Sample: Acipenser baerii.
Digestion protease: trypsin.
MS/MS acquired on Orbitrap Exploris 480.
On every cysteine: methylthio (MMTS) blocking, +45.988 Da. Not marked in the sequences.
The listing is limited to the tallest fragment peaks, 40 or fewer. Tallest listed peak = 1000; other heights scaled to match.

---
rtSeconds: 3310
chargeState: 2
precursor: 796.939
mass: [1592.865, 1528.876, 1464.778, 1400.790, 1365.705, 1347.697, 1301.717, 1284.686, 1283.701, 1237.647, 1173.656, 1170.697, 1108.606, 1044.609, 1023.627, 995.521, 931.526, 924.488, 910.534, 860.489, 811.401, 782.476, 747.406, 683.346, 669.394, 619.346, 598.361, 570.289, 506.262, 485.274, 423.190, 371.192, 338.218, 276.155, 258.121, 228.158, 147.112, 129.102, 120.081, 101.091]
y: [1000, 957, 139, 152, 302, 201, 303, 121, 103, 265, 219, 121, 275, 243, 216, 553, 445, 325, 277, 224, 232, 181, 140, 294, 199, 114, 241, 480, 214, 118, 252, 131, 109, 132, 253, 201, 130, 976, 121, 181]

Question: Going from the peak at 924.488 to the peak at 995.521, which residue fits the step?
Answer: The match is alanine (A): gap 71.033, residue mass 71.037.

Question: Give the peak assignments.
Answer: 147.112 (y1 +K) | 276.155 (y2 +E) | 423.190 (y3 +M(+15.99)) | 683.346 (y5 +IF) | 811.401 (y6 +Q) | 924.488 (y7 +L) | 995.521 (y8 +A) | 1108.606 (y9 +I) | 1237.647 (y10 +E) | 1365.705 (y11 +Q) | 1464.778 (y12 +V) | 485.274 (b4) | 598.361 (b5 +I) | 669.394 (b6 +A) | 782.476 (b7 +L) | 910.534 (b8 +Q) | 1023.627 (b9 +I) | 1170.697 (b10 +F) | 129.102 (y1-18) | 506.262 (y4-64) | 619.346 (y5-64) | 747.406 (y6-64) | 860.489 (y7-64) | 931.526 (y8-64) | 1044.609 (y9-64) | 1173.656 (y10-64) | 1301.717 (y11-64) | 1347.697 (y11-18) | 338.218 (b3-18) | 1592.865 (precursor) | 371.192 (int. QEI) | 120.081 (Imm-F)

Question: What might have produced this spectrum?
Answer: {"KVQEIALQIFM(+15.99)EK": "high"}

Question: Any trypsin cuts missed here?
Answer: After K1; 1 in total.

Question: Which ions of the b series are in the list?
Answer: b4, b5, b6, b7, b8, b9 and b10.

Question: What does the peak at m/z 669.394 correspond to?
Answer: m/z 669.394 is assigned as b6, that is, the first 6 residues (KVQEIA), charge 1+.

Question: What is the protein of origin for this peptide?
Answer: Guanylate cyclase (EOD39_8564, A0A662YZ26, Acipenser ruthenus), residues 1820 to 1832 (shared; other genes: 2).